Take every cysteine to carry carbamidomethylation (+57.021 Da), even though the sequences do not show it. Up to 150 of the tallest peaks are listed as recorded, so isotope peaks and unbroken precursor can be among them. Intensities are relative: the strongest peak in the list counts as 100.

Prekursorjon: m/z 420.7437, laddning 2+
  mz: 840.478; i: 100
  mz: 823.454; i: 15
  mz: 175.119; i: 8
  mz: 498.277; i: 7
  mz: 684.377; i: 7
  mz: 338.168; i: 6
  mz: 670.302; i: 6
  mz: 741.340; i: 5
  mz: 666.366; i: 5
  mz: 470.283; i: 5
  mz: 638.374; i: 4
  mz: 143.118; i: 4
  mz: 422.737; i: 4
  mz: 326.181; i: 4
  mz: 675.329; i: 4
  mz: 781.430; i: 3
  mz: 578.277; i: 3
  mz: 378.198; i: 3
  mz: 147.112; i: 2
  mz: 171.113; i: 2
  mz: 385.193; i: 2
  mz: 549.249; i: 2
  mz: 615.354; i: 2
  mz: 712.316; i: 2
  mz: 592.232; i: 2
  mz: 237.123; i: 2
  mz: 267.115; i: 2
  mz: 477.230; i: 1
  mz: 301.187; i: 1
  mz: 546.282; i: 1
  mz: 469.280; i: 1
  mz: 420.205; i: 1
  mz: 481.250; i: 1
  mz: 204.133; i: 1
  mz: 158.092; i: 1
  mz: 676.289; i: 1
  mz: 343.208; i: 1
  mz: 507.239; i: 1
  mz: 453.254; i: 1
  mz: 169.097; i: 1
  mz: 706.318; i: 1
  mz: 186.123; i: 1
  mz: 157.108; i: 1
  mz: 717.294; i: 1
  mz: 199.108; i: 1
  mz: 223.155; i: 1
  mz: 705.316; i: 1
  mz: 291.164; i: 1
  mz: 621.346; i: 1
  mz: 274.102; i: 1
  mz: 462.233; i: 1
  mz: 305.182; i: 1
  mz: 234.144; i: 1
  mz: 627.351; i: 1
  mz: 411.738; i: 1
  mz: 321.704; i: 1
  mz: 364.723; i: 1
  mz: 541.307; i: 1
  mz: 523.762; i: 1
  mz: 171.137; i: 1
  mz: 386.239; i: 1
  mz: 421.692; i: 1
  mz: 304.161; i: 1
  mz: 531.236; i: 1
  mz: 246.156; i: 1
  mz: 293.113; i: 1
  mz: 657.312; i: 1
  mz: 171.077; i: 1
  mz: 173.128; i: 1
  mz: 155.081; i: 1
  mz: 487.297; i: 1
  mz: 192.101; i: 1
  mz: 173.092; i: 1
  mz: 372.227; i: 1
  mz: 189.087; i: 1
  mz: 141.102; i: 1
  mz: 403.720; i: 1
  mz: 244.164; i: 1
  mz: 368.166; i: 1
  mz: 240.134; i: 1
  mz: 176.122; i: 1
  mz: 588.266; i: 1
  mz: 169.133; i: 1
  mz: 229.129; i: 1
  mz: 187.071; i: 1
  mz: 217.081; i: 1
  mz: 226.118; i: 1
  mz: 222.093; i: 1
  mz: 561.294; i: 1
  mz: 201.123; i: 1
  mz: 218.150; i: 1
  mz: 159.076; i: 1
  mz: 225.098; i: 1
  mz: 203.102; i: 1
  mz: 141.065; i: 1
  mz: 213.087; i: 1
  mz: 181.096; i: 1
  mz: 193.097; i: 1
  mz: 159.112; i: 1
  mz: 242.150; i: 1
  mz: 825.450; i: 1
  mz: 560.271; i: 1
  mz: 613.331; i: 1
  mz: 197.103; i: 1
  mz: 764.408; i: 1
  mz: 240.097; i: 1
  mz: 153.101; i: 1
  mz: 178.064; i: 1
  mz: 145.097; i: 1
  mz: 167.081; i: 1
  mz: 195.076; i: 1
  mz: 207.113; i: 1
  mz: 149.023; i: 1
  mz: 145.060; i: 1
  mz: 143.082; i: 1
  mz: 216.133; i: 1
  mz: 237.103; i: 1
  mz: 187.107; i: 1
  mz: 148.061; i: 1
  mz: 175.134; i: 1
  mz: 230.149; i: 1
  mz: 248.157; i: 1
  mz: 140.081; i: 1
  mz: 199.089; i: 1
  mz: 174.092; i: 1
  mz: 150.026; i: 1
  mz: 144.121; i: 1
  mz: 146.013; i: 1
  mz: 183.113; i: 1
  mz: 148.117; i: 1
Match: RGGNLPAR (confident)
Modified residues: none
Chemical formula: C34H61N15O10
Calculated mass: 839.4726 Da
Mass error: +0.3 ppm
Matched intensity: 58%
Bonds covered: 6 of 7
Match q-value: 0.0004
Protein: Basement membrane-specific heparan sulfate proteoglycan core protein (HSPG2, P98160)
Residues: 2863-2870
Protein's organism: Homo sapiens
Residues whose order the peaks leave open: G3-N4
What each peak is: [(840.478, "precursor"), (175.119, "y1"), (498.277, "b5"), (684.377, "y7"), (666.366, "b7"), (470.283, "a5"), (638.374, "a7"), (326.181, "y3-NH3"), (385.193, "b4"), (481.250, "b5-NH3"), (158.092, "y1-NH3"), (343.208, "y3"), (157.108, "y1-H2O"), (627.351, "y6"), (411.738, "precursor-H2O^2+"), (246.156, "y2"), (368.166, "b4-NH3"), (176.122, "y1 isotope"), (229.129, "y2-NH3"), (193.097, "b4^2+"), (197.103, "b2-NH3")]

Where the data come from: This sample is of Homo sapiens origin. The sample: material: kidney glomeruli (laser-microdissected, FFPE biopsy); clinical group: membranous nephropathy. Proteolytic enzyme: trypsin. Analysis was carried out on Q Exactive.